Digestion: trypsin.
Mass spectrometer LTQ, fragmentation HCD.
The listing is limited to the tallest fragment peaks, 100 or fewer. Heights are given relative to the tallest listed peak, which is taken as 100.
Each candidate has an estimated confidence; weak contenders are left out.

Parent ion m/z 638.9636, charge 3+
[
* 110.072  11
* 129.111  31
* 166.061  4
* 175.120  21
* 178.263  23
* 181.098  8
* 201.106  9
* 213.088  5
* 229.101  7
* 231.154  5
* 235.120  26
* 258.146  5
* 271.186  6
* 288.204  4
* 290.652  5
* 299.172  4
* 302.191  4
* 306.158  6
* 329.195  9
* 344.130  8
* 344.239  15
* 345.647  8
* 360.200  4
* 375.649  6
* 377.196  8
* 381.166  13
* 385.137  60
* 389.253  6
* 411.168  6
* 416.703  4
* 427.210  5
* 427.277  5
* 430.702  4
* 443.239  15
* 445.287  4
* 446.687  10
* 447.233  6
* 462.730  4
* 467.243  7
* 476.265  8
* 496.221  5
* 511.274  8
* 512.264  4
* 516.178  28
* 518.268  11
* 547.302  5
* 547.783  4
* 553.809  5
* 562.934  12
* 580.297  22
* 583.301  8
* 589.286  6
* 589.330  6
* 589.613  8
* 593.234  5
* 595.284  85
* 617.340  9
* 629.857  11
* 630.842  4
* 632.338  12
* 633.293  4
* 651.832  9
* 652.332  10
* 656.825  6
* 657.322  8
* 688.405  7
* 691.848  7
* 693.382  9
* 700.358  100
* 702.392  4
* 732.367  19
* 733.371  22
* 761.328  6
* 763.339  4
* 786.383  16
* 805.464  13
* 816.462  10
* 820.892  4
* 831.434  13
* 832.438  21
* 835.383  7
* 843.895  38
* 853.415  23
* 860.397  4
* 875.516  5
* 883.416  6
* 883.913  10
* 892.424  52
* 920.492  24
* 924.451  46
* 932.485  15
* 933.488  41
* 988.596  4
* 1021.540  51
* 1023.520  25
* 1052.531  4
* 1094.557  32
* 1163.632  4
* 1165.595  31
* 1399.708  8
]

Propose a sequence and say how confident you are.
MPN(+0.98)GDPHAAVAC(+57.02)LHNGPR (99%)

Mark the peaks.
y1 175.120, y3 329.195, y4 443.239, y5 580.297, y5++ 290.652, y6 693.382, y7 853.415, y7++ 427.210, y8 924.451, y8++ 462.730, y9 1023.520, y9++ 512.264, y10 1094.557, y10++ 547.783, y11 1165.595, y11++ 583.301, y12++ 651.832, y13 1399.708, y13++ 700.358, y15++ 786.383, y16++ 843.895, y16+++ 562.934, y17++ 892.424, y17+++ 595.284, b2 229.101, b3 344.130, b5 516.178, b7++ 375.649, b8++ 411.168, b9++ 446.687, b10++ 496.221, y13-NH3++ 691.848, y16-NH3++ 835.383, y17-H2O++ 883.416, y17-NH3++ 883.913, a2 201.106, precursor-NH3+++ 633.293, internal-PN(+0.98) 213.088, internal-PH 235.120, internal-PHA 306.158, internal-PHAA 377.196, internal-PN(+0.98)GD 385.137, internal-PHAAV 476.265, internal-PHAAVA 547.302, immonium H 110.072, y12++ iso1 652.332